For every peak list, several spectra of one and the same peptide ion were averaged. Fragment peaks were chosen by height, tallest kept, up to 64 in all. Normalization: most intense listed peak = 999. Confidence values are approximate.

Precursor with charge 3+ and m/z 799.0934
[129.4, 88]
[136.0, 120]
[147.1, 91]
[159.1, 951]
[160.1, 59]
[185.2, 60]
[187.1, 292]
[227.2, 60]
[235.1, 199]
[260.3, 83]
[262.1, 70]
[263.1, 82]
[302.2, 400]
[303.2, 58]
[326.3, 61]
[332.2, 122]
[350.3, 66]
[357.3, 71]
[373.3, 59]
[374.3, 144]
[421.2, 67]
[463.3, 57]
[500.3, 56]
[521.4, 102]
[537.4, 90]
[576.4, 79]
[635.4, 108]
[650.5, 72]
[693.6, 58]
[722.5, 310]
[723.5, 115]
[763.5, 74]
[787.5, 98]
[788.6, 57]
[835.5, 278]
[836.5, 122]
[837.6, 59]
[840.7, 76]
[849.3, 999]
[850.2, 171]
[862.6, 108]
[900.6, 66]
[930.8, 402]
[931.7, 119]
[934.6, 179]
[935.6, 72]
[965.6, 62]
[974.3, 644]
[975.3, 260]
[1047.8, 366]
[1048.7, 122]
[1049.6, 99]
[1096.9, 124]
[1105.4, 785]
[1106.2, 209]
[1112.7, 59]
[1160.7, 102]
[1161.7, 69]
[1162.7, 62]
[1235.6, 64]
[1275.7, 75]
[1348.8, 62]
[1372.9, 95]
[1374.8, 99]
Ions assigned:
y1 +K	147.1
y2 +L	260.3
y3 +N	374.3
y4 +F	521.4
y5 +N	635.4
y6 +S	722.5
y7 +L	835.5
y8 +V	934.6
y10 +IL	1160.7
y11 +D	1275.7
y12 +P	1372.9
y15++ +PAR	849.3
y16++ +Y	930.8
y17++ +S	974.3
y18++ +F	1047.8
y19++ +D	1105.4
b2 +SV	187.1
b3 +D	302.2
b11	1235.6
b12 +I	1348.8
y3-NH3	357.3
a2	159.1
a4	421.2
imm(Y)	136.0
y6 isotope	723.5
y7 isotope	836.5
y8 isotope	935.6
y10 isotope	1161.7
Top hit: SVDFSYPARPDILVLSNFNLK [0.99]
Modified residues: none
Share of listed intensity explained: 68%

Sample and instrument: In terms of species, the sample is from Zea mays. MS2 fragmentation method: HCD. Low-resolution MS/MS; allow 0.5 m/z on fragment masses.